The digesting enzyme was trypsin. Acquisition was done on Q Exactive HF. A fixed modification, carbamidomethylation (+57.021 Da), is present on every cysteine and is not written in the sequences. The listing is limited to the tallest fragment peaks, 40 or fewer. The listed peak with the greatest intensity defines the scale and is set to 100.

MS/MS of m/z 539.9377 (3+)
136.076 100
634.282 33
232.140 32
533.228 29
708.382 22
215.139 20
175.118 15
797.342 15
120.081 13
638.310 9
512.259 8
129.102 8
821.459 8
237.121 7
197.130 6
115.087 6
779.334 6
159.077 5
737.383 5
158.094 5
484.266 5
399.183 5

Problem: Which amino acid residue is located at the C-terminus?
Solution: R = arginine.

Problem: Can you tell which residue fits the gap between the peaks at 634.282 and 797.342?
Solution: The gap comes to 163.060. The residue that fits is tyrosine (Y), residue mass 163.063.

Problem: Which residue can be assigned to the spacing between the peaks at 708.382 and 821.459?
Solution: Subtraction gives 113.077, which matches the residue mass of leucine or isoleucine (L/I) (113.084).

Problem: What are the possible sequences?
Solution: LGGHFPVLYTGEN[+0.9840]GR (98%)

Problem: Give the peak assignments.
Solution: imm(F) (120.081), imm(Y) (136.076), y1-NH3 (158.094), internal TG (159.077), y1 (175.118), internal PV (197.130), y2 (232.140), a5 (484.266), b5 (512.259), y5 (533.228), y6 (634.282), b7 (708.382), y7-H2O (779.334), y7 (797.342), b8 (821.459)

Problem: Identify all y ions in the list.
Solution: y1, y2, y5, y6 and y7.

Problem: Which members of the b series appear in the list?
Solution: b5, b7 and b8.

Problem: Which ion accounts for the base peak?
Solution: That peak, m/z 136.076, is imm(Y): the immonium ion of tyrosine.